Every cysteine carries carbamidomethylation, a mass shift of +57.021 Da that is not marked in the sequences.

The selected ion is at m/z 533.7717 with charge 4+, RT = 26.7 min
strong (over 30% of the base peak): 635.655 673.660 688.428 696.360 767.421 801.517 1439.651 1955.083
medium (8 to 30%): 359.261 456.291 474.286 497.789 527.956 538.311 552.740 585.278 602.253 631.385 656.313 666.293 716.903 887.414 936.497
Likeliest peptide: LNM[Oxidation]SHGDHASHQITIDLVK
P(correct): 0.90
Chemical formula: C90H146N28O30S
Intensity explained: 51%
Bonds covered: 8 of 18
From protein: Plastidial pyruvate kinase 3, chloroplastic (PKP3, Q93Z53)
Organism: Arabidopsis thaliana
Residues whose order the peaks leave open: M3-H5, G6-H11, T14-I15, L17-K19
Assigned peaks:
359.261,y3 +LVK
474.286,y4 +D
688.428,y6 +TI
801.517,y7 +I
767.421,y14^2
635.655,y17^3 +M[Oxidation]SH
673.660,y18^3 +N
602.253,b11^2
666.293,b12^2 +Q
887.414,b16^2
456.291,y4-H2O

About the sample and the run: Source species: Arabidopsis thaliana. Recorded for this sample: strain: Col-0; time: 2.5 weeks growth; medium: soil, 16 hour photoperiod. enzyme=trypsin. The spectra were recorded on Q Exactive.